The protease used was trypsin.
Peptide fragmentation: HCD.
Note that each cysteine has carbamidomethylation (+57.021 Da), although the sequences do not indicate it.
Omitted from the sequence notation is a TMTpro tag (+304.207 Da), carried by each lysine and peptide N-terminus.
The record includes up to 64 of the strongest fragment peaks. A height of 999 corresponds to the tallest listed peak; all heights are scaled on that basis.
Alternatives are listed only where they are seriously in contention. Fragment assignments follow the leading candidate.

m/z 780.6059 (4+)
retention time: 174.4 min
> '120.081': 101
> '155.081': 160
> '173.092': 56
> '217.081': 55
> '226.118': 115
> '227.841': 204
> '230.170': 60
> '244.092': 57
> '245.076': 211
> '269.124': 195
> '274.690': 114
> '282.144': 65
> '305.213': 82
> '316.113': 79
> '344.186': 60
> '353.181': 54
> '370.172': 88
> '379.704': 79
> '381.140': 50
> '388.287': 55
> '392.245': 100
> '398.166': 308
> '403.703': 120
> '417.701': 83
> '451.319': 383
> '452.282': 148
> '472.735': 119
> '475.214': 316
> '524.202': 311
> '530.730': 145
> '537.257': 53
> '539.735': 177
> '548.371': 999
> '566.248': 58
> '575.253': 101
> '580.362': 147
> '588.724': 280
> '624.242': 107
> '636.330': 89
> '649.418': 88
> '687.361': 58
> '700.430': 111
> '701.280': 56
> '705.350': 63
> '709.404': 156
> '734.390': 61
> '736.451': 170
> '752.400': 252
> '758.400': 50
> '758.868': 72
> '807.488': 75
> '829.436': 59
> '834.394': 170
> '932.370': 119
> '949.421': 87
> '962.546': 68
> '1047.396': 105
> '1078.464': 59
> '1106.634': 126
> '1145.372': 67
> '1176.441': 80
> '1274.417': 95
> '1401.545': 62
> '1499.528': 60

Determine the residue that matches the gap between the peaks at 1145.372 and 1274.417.
Difference 129.045, in line with glutamate (E) (residue mass 129.043).

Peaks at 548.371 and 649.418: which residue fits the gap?
The interval measures 101.047 and matches threonine (T), residue mass 101.048.

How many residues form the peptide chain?
23 residues.

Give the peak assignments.
548.37 y2
451.32 y1
398.17 int(PGNE)
752.40 y12^2
269.12 int(PGN)
736.45 y4
452.28 b1
1106.63 y8
932.37 b5-H3PO4
274.69 y2^2
1047.40 b6-H3PO4
120.08 imm(F)
1274.42 b7
636.33 b3-H3PO4
649.42 y3
305.21 cleaved tag
1176.44 b7-H3PO4
316.11 int(DEA)
807.49 y5
1145.37 b6
1499.53 b10-H2O

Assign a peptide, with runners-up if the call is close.
FS(+79.97)DS(+79.97)EDEAATVPGNEPTTASTPK
Confidence: very strong, 99%

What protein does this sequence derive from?
RNA exonuclease 1 homolog (REXO1, Q8N1G1), residues 286 to 308.

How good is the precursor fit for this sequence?
The m/z calculates to 780.6052, so the error is +0.9 ppm.

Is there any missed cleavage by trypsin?
No, none.